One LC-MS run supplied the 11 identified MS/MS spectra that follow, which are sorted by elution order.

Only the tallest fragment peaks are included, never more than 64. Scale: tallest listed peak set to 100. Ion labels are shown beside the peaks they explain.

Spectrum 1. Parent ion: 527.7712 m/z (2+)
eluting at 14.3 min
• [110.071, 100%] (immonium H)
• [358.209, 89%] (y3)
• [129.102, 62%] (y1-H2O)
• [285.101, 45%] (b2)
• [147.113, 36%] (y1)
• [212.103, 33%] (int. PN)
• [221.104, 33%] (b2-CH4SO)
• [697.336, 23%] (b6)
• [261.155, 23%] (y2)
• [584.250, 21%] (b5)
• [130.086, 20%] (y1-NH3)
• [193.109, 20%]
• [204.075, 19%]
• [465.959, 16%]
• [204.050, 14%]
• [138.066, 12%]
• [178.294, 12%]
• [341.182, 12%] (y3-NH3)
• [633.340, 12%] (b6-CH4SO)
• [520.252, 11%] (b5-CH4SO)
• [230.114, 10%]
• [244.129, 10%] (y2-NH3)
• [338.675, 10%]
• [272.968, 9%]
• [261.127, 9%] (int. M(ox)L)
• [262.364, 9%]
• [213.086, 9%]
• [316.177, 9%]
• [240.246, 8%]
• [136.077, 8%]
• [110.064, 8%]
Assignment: HM(ox)LGEIPNK
Probability: 99%
Elemental formula: C45H75N13O14S
Calculated monoisotopic mass: 1053.5277 Da
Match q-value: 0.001
Stretches of unproven order: H1-M2, L3-E5

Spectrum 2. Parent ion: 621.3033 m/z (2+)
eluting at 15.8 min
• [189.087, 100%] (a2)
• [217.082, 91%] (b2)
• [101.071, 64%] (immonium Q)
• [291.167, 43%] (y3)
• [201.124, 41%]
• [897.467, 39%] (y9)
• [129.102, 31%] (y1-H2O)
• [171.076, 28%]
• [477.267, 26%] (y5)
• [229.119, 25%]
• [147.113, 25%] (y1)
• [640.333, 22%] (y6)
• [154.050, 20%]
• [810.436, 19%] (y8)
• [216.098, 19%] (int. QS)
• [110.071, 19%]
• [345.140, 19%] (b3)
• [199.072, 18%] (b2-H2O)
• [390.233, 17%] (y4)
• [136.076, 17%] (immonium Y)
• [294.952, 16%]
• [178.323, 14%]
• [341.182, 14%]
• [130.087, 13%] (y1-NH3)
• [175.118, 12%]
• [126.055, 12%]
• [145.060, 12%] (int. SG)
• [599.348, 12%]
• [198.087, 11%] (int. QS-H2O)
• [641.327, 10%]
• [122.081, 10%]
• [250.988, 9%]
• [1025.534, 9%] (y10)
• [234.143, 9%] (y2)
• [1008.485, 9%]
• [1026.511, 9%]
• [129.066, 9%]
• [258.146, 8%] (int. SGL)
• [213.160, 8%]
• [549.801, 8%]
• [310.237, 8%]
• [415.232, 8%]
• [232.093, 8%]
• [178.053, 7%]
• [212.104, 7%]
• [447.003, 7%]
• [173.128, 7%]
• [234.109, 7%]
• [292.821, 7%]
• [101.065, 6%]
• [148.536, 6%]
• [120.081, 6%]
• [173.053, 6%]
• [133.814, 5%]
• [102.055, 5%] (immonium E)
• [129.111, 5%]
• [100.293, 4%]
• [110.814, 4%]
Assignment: SEQSGLYSVGSK
Probability: 99%
Elemental formula: C52H84N14O21
Calculated monoisotopic mass: 1240.5935 Da
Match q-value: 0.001
Stretches of unproven order: S1-E2, G5-L6

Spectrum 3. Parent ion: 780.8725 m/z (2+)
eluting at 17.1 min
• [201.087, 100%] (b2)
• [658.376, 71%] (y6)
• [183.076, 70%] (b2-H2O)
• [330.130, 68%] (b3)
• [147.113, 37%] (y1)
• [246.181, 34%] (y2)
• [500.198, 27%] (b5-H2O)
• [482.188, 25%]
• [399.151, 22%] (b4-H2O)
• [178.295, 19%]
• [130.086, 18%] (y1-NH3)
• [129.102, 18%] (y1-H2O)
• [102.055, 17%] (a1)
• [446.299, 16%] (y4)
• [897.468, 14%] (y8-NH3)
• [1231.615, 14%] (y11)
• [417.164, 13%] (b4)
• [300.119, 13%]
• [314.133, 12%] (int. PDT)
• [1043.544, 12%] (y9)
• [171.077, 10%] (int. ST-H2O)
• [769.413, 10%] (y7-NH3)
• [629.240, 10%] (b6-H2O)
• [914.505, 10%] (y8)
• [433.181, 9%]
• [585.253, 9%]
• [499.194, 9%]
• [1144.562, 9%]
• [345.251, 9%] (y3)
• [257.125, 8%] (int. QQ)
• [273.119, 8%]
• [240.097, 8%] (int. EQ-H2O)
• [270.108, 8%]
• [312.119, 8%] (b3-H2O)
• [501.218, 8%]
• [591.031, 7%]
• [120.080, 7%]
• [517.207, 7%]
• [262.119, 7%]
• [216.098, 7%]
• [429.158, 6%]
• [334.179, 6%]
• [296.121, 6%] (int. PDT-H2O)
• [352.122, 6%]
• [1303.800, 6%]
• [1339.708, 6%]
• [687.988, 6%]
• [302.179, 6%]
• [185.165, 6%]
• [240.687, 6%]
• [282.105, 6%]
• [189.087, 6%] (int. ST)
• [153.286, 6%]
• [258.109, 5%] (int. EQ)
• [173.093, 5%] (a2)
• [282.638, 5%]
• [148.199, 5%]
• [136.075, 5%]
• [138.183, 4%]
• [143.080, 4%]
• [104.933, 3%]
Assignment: (ac)-SAESTEQQPDTVVK
Probability: 99%
Elemental formula: C64H105N17O28
Calculated monoisotopic mass: 1559.7315 Da
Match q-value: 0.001
Stretches of unproven order: S1-A2, P9-D10

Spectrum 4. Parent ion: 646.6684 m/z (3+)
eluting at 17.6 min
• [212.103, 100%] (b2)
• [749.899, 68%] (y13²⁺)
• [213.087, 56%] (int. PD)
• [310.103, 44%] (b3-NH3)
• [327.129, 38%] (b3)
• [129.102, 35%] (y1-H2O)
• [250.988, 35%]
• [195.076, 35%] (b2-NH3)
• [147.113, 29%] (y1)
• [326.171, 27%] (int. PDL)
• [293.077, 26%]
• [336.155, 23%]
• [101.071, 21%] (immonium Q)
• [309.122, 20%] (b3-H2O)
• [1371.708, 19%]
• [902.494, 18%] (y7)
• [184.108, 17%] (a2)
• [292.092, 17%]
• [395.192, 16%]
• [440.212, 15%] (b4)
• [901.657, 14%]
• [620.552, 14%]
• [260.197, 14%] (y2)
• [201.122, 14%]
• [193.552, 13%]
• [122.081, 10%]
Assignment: NPDLPNSAQVQKEEQLK
Probability: 90%
Elemental formula: C82H136N24O30
Calculated monoisotopic mass: 1936.9854 Da
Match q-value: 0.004
Stretches of unproven order: N1-P2, P5-V10, Q11-Q15

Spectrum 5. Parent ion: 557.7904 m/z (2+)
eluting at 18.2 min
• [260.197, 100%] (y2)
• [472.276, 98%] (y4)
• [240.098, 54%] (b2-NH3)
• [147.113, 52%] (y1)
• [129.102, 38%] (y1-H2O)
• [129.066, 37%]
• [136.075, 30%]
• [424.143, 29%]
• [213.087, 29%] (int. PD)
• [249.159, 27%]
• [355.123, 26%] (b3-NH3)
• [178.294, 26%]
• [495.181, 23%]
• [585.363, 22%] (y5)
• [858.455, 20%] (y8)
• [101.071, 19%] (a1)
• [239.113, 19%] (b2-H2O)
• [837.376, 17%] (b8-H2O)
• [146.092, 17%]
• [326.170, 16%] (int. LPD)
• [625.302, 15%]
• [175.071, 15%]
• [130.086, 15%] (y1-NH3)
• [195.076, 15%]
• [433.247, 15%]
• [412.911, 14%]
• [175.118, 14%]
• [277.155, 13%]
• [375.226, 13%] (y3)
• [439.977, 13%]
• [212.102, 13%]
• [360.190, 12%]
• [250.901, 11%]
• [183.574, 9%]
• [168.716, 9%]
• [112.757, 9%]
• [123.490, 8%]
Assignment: QQDSALPDLK
Probability: 99%
Elemental formula: C47H79N13O18
Calculated monoisotopic mass: 1113.5666 Da
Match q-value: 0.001
Stretches of unproven order: D3-A5

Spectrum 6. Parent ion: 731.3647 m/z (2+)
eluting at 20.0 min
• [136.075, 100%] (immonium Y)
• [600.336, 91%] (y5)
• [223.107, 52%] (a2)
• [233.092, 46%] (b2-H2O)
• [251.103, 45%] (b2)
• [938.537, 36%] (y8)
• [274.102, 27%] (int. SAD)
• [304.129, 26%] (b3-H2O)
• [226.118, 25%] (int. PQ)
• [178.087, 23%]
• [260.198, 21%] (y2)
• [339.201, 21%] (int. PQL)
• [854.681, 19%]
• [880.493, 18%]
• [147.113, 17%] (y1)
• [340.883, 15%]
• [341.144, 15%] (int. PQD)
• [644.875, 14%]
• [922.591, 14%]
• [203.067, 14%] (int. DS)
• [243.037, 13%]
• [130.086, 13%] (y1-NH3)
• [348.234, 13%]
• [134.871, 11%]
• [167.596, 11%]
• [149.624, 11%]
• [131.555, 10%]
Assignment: YSADSPQLPQDLK
Probability: 90%
Elemental formula: C64H100N16O23
Calculated monoisotopic mass: 1460.7147 Da
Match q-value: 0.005
Stretches of unproven order: Y1-S2, A3-S5, P6-L8, P9-D11

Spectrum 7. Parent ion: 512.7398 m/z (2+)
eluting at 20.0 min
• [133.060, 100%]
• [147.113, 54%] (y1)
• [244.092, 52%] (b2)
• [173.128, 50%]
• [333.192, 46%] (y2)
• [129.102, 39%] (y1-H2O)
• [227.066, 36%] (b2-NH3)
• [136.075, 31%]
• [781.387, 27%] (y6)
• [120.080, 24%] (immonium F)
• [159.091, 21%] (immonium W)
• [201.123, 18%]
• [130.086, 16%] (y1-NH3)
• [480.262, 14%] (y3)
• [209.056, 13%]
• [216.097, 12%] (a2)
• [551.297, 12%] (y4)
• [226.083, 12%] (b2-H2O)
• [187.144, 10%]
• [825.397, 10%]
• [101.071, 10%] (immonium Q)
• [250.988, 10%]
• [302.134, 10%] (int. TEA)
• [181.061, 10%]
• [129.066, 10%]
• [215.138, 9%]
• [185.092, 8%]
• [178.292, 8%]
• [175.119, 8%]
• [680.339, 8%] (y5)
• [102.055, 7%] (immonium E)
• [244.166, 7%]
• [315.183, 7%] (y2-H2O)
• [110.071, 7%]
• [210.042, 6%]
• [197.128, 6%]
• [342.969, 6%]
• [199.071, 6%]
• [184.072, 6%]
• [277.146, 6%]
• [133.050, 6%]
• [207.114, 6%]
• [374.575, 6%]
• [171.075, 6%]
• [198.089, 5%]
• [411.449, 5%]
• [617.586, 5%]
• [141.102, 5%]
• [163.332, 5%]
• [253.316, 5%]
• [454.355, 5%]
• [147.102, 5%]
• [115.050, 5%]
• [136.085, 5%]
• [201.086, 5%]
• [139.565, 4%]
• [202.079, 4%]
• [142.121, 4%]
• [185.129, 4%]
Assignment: DQTEAFWK
Probability: 99%
Elemental formula: C47H65N11O15
Calculated monoisotopic mass: 1023.4662 Da
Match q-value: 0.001
Stretches of unproven order: D1-Q2

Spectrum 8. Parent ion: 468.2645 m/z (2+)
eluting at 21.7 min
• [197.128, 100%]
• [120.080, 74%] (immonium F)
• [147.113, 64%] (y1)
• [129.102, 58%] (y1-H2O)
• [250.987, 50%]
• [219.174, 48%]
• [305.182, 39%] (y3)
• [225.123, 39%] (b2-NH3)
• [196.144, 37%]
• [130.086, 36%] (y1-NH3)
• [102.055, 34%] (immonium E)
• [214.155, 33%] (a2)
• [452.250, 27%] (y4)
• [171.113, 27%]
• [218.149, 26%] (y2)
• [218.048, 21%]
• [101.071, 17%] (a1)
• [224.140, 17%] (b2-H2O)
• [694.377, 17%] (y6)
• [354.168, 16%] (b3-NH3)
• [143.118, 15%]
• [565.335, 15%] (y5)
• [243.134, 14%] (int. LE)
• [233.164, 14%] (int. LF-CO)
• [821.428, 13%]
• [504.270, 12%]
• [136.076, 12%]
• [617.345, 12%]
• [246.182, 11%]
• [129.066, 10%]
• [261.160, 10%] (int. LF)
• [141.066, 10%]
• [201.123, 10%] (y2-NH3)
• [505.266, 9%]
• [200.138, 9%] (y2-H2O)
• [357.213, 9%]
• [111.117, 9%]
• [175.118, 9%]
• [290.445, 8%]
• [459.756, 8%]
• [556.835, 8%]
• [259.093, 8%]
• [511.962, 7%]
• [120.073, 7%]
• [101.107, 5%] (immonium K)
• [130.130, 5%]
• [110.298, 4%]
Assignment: QLELFSAK
Probability: 99%
Elemental formula: C43H70N10O13
Calculated monoisotopic mass: 934.5124 Da
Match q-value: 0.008
Stretches of unproven order: Q1-L2

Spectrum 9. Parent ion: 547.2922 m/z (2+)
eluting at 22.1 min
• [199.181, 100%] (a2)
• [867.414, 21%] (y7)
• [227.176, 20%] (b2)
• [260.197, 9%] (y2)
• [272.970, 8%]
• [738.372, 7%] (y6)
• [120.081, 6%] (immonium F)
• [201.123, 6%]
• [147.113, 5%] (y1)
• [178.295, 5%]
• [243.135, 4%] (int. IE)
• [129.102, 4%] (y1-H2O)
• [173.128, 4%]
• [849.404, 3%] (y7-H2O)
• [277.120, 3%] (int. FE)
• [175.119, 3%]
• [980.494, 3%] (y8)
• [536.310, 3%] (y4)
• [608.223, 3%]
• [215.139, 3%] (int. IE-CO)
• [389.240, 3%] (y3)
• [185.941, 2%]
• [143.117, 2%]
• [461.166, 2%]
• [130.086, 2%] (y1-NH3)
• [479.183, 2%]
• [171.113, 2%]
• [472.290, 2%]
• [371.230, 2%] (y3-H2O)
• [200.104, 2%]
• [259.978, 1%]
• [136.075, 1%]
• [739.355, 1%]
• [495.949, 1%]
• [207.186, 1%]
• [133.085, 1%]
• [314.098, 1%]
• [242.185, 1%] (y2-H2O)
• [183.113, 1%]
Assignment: LIESDFELK
Probability: 99%
Elemental formula: C50H80N10O17
Calculated monoisotopic mass: 1092.5703 Da
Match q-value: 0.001
Stretches of unproven order: S4-D5

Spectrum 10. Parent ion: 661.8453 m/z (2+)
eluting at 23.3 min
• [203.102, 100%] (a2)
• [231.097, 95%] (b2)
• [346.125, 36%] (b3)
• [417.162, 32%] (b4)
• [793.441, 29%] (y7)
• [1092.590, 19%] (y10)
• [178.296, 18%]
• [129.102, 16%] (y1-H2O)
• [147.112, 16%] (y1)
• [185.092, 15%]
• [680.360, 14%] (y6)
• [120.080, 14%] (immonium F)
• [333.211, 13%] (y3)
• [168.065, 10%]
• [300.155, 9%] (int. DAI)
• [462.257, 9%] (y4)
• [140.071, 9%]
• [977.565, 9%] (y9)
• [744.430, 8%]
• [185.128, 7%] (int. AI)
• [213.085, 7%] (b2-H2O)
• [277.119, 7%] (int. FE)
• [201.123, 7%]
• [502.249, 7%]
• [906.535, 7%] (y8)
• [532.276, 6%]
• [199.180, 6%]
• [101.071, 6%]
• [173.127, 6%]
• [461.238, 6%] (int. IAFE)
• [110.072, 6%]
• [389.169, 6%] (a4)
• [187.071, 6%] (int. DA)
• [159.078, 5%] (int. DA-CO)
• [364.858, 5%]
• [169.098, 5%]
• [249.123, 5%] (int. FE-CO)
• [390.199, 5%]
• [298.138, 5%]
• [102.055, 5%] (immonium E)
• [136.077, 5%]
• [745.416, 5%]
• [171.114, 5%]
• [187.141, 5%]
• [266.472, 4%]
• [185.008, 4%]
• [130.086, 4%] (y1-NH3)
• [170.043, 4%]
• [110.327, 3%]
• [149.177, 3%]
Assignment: TEDAIIAFESVK
Probability: 99%
Elemental formula: C59H95N13O21
Calculated monoisotopic mass: 1321.6765 Da
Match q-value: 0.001
Stretches of unproven order: T1-E2, A7-F8, S10-V11

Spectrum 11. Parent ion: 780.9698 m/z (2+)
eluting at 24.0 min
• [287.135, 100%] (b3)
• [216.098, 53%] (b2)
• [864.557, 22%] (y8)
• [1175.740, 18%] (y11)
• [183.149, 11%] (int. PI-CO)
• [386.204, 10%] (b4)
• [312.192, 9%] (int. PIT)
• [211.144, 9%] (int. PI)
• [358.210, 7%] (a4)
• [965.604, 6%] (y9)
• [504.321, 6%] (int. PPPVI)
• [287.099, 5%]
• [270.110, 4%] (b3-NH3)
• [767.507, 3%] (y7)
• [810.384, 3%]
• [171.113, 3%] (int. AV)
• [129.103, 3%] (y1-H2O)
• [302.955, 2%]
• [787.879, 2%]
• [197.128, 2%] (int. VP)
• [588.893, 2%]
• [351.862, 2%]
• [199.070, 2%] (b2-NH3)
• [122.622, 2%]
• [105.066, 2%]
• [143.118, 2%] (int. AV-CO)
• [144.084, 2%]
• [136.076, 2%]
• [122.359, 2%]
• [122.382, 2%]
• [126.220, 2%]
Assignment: SQAVPITPPPVITLK
Probability: 90%
Elemental formula: C73H125N17O20
Calculated monoisotopic mass: 1559.9287 Da
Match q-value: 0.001
Stretches of unproven order: S1-Q2, P5-I6, P9-K15

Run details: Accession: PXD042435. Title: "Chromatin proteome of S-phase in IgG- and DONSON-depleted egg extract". Sample species: Xenopus laevis. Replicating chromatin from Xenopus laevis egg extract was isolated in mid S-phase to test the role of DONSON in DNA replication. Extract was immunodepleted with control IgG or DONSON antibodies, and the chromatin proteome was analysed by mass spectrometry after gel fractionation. Sample details: material: egg extract replicating chromatin; fraction: band 05. Protein cleavage by trypsin. Source instrument: Orbitrap Fusion Lumos.